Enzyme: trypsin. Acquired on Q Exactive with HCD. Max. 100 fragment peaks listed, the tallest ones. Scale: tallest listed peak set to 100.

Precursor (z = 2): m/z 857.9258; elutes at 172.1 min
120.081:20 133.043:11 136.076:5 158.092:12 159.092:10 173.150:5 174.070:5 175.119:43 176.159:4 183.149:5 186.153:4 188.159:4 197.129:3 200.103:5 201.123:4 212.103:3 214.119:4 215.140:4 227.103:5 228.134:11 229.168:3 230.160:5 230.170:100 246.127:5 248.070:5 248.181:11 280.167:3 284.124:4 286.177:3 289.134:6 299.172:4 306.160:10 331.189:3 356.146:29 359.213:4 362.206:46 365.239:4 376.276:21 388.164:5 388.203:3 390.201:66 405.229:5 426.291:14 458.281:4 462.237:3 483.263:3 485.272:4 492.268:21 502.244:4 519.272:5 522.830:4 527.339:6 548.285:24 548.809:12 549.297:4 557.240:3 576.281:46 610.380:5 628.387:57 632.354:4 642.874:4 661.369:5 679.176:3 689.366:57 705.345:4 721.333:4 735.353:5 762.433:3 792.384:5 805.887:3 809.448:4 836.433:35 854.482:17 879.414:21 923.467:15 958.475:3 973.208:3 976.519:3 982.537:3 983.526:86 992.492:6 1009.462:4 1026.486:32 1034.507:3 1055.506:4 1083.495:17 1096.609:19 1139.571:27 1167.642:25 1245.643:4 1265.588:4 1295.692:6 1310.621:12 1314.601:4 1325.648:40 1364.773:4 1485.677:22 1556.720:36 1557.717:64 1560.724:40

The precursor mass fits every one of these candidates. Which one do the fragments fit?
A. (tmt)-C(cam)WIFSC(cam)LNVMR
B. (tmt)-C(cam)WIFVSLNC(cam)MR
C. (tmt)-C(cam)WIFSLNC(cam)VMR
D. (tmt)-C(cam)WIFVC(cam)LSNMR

A, which is (tmt)-C(cam)WIFSC(cam)LNVMR.

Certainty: 0.99
Marked peaks: 120.081 is Imm-F; 133.043 is Imm-C(cam); 158.092 is y1-NH3; 159.092 is Imm-W; 175.119 is y1; 214.119 is int(NV); 228.134 is int(LN); 230.170 is intact tag; 248.070 is int(SC(cam)); 289.134 is y2-NH3; 306.160 is y2; 362.206 is a1; 388.164 is int(C(cam)LN); 388.203 is y3-NH3; 390.201 is b1; 405.229 is y3; 502.244 is y4-NH3; 519.272 is y4; 548.285 is a2; 576.281 is b2; 632.354 is y5; 661.369 is a3; 689.366 is b3; 792.384 is y6; 836.433 is b4; 879.414 is y7; 923.467 is b5; 1009.462 is y8-NH3; 1026.486 is y8; 1055.506 is a6; 1083.495 is b6; 1139.571 is y9; 1310.621 is b8; 1325.648 is y10